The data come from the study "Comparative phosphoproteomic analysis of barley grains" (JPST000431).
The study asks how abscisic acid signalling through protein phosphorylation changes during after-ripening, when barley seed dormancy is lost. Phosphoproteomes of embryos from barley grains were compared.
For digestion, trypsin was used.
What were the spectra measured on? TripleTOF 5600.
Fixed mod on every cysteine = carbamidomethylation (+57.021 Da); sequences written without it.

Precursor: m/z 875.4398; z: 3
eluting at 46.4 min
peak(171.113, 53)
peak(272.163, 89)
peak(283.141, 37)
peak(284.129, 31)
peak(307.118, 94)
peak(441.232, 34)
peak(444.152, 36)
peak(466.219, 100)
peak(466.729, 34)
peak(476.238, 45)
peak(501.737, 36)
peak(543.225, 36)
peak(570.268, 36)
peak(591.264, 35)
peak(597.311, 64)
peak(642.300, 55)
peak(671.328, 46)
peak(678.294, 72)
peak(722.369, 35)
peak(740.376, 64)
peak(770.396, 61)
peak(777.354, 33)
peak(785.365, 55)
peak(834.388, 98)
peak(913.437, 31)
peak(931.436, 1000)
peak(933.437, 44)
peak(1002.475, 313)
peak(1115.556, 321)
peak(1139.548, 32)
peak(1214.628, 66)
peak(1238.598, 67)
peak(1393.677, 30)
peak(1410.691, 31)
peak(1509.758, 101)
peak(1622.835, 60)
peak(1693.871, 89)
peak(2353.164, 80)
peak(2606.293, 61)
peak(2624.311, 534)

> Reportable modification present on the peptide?
No, none to report.

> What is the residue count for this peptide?
Its length is 25 residues.

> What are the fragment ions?
476.24 is y4+ | 591.26 is y5+ | 678.29 is y6+ | 777.35 is y7+ | 834.39 is y8+ | 931.44 is y9+ | 466.22 is y9++ | 1002.48 is y10+ | 501.74 is y10++ | 1115.56 is y11+ | 1214.63 is y12+ | 2353.16 is y22+ | 171.11 is b2+ | 272.16 is b3+ | 740.38 is b7+ | 1410.69 is b13+ | 1509.76 is b14+ | 1622.84 is b15+ | 1693.87 is b16+ | 1139.55 is b22++ | 913.44 is y9-H2O+ | 722.37 is b7-H2O+ | 1393.68 is b13-NH3+ | 2624.31 is precursor+ | 283.14 is int PAN | 444.15 is int PGEC | 543.23 is int PGECV | 597.31 is int PANWK

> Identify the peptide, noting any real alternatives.
1) VATPANWKPGECVVIAPGVSDEEAK (0.99)

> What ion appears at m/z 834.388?
Peak m/z 834.388 -> y8+: the last 8 residues (GVSDEEAK), charge 1+.

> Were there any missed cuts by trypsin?
It has none.

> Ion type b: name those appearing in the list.
b2, b3, b7, b13, b14, b15, b16 and b22.

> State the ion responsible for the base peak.
m/z 931.436 represents y9+, namely the last 9 residues (PGVSDEEAK), charge 1+.